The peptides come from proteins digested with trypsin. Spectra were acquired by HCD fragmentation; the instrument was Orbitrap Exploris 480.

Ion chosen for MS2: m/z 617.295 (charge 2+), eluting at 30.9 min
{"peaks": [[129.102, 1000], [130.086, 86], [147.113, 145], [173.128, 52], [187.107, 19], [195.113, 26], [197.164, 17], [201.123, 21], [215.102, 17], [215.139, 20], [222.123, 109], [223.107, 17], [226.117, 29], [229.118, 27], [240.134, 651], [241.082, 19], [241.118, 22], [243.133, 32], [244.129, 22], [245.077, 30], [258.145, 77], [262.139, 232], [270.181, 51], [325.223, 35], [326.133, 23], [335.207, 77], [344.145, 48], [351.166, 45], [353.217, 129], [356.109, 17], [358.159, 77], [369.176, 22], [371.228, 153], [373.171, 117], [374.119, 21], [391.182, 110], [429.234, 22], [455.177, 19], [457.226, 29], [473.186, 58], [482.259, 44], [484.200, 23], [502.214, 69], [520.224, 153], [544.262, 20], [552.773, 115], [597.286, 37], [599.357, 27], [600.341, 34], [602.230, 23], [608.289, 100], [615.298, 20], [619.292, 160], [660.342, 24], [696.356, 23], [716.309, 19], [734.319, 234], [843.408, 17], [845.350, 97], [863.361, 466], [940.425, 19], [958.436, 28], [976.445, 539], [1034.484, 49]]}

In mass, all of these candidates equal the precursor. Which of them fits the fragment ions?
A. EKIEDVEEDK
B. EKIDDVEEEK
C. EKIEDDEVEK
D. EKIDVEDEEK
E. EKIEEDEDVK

Option A, EKIEDVEEDK.

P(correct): 99%
Fragment matches: 129.102 [y1-H2O]; 130.086 [y1-NH3]; 147.113 [y1]; 187.107 [internal DV-CO]; 201.123 [internal VE-CO]; 215.102 [internal DV]; 215.139 [internal IE-CO]; 229.118 [internal VE]; 240.134 [b2-H2O]; 241.118 [b2-NH3]; 243.133 [internal IE]; 244.129 [y2-H2O]; 245.077 [internal ED]; 258.145 [b2]; 262.139 [y2]; 326.133 [internal EDV-H2O]; 344.145 [internal EDV]; 353.217 [b3-H2O]; 356.109 [internal EED-H2O]; 358.159 [internal IED]; 371.228 [b3]; 373.171 [y3-H2O]; 374.119 [internal EED]; 391.182 [y3]; 457.226 [internal IEDV]; 473.186 [internal EDVE]; 482.259 [b4-H2O]; 502.214 [y4-H2O]; 520.224 [y4]; 544.262 [y9-NH3++]; 552.773 [y9++]; 597.286 [b5-H2O]; 608.289 [precursor-H2O++]; 615.298 [b5]; 619.292 [y5]; 696.356 [b6-H2O]; 716.309 [y6-H2O]; 734.319 [y6]; 843.408 [b7]; 845.350 [y7-H2O]; 863.361 [y7]; 958.436 [y8-H2O]; 976.445 [y8]